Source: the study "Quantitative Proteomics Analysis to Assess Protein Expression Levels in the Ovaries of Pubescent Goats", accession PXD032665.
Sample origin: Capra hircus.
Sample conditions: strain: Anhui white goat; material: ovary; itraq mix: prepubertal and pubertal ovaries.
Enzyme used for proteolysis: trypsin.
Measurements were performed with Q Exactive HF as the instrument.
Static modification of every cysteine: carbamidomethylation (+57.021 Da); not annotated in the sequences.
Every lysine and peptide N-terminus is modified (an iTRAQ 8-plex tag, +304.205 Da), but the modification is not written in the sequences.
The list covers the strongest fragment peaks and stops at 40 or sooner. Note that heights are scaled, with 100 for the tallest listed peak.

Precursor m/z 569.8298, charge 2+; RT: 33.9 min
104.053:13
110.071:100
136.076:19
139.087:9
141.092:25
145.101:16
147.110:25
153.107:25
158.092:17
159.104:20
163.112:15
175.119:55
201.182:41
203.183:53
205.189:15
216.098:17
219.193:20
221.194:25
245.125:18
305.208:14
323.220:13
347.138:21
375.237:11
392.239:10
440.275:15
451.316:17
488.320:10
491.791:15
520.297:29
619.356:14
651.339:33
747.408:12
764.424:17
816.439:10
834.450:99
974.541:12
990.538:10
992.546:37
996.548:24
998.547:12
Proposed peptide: SQMLLSR (confident, 98%)
Mods: only the fixed ones
Chemical formula: C41[13C]7H87N14[15N]O14S
Monoisotopic mass: 1137.6483 Da
Bond coverage: 5 of 6
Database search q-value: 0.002
Precursor neutral mass: 1137.645 Da
Ion assignments: M immonium = 104.053 | y1-NH3 = 158.092 | y1 = 175.119 | y2-NH3 = 245.125 | y3 = 375.237 | b1 = 392.239 | y4 = 488.320 | b2 = 520.297 | y5 = 619.356 | b3 = 651.339 | y6 = 747.408 | b4 = 764.424